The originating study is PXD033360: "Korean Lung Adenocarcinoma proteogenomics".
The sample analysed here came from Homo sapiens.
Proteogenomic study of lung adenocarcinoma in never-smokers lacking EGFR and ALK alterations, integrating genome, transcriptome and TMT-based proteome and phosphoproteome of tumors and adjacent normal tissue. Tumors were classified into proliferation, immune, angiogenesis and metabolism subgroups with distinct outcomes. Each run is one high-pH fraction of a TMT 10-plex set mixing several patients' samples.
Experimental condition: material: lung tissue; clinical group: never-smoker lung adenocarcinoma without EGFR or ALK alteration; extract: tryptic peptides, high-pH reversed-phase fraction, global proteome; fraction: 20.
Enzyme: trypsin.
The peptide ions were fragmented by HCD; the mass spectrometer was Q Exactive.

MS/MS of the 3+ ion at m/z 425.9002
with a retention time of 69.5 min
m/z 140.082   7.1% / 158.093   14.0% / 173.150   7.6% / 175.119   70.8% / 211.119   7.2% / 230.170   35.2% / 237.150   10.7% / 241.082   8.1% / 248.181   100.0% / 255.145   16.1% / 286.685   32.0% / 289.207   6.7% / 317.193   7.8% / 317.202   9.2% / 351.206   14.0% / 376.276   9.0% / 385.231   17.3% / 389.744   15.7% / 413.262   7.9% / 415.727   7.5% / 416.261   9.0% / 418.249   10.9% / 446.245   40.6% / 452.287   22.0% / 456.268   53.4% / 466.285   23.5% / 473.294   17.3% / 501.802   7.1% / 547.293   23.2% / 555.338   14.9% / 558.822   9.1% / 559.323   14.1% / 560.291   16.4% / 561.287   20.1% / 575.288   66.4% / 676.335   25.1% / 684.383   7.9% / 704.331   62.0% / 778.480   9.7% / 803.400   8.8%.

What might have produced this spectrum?
(+229.16)-SEEEVAARR
Match confidence: 0.99

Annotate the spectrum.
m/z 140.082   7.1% unassigned / 158.093   14.0% y1-NH3+ / 173.150   7.6% unassigned / 175.119   70.8% y1+ / 211.119   7.2% unassigned / 230.170   35.2% tag ion / 237.150   10.7% y4++ / 241.082   8.1% unassigned / 248.181   100.0% unassigned / 255.145   16.1% unassigned / 286.685   32.0% y5++ / 289.207   6.7% a1+ / 317.193   7.8% unassigned / 317.202   9.2% b1+ / 351.206   14.0% y6++ / 376.276   9.0% unassigned / 385.231   17.3% y3-NH3+ / 389.744   15.7% unassigned / 413.262   7.9% unassigned / 415.727   7.5% y7++ / 416.261   9.0% unassigned / 418.249   10.9% a2+ / 446.245   40.6% b2+ / 452.287   22.0% unassigned / 456.268   53.4% y4-NH3+ / 466.285   23.5% unassigned / 473.294   17.3% y4+ / 501.802   7.1% unassigned / 547.293   23.2% a3+ / 555.338   14.9% y5-NH3+ / 558.822   9.1% unassigned / 559.323   14.1% unassigned / 560.291   16.4% unassigned / 561.287   20.1% unassigned / 575.288   66.4% b3+ / 676.335   25.1% a4+ / 684.383   7.9% y6-NH3+ / 704.331   62.0% b4+ / 778.480   9.7% unassigned / 803.400   8.8% b5+.

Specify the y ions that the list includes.
y1, y4, y5, y6 and y7.

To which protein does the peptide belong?
Lactotransferrin (LTF, P02788), residues 353 to 361.